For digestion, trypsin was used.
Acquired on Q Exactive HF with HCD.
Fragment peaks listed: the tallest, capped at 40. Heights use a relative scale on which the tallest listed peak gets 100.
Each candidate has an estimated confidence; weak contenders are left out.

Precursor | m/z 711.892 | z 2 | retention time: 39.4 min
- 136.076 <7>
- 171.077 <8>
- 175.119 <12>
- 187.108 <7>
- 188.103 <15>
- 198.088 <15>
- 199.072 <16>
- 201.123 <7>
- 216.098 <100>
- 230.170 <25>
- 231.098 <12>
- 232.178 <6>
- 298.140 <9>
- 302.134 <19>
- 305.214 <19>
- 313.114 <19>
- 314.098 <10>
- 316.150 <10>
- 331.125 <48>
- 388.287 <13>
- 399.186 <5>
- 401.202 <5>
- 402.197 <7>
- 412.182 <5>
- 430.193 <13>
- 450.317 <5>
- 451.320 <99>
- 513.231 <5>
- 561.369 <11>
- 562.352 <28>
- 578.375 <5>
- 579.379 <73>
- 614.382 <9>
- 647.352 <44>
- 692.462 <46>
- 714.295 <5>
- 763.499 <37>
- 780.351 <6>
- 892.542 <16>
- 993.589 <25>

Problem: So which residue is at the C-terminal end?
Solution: It is lysine (K).

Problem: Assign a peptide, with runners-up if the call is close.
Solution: {"NTDVTEAIQK(tmtpro)": 0.99}

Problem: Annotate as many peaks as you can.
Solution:
b(2): 216.098
y(1): 451.320
y(2): 579.379
b(3): 331.125
y(3): 692.462
y(4): 763.499
y(2)-NH3: 562.352
y(6): 993.589
intact tag: 305.214
int TEA: 302.134
b(3)-H2O: 313.114
y(5): 892.542
b(2)-NH3: 199.072
b(2)-H2O: 198.088
a(2): 188.103
b(4): 430.193
int TE: 231.098
y(2)-H2O: 561.369
int TDV: 316.150
b(3)-NH3: 314.098
int TDV-H2O: 298.140
a(4): 402.197
int VT: 201.123
b(7)-NH3: 714.295
int VTEA: 401.202
b(4)-H2O: 412.182
b(5)-H2O: 513.231

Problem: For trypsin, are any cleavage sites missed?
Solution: None.